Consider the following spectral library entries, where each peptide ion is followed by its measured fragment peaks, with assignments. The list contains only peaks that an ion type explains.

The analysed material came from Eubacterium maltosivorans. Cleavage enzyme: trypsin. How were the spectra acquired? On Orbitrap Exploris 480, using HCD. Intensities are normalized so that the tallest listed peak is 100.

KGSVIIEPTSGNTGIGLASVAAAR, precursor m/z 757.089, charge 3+
171.113 3 int(GI)
175.118 6 y1
246.156 3 y2
317.190 5 y3
372.221 5 b4
388.228 16 y4
457.201 4 int(PTSGN)
485.309 12 b5
487.301 10 y5
497.781 5 b10-H2O++
574.330 34 y6
598.392 22 b6
620.843 4 y14-NH3++
633.842 14 b13-H2O++
642.839 11 b13++
645.368 52 y7
662.356 14 b14-H2O++
662.839 14 b14-NH3++
671.356 5 b14++
671.855 5 b14++ iso1
727.435 32 b7
747.901 5 b16-NH3++
751.423 4 p-NH3+++
771.916 3 y17++
815.472 100 y9
907.525 3 b9-H2O
925.536 8 b9
928.561 12 y10
985.576 23 y11
1012.577 7 b10
1069.597 6 b11
1086.622 4 y12
1183.625 8 b12
1200.649 3 y13
1324.677 4 b14-NH3
1341.707 14 b14
How sure: 0.99

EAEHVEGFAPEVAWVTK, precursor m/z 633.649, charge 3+
120.081 41 imm F
199.108 18 int(PE-CO)
227.102 28 int(PE)
258.124 11 int(AW)
465.256 100 y8++
467.189 10 b4
566.253 19 b5
583.285 16 int(PEVAW)
604.346 19 y5
703.411 38 y6
734.307 19 b7-H2O
752.312 22 b7
832.461 22 y7
899.383 44 b8
929.512 54 y8
970.419 40 b9
How sure: 0.99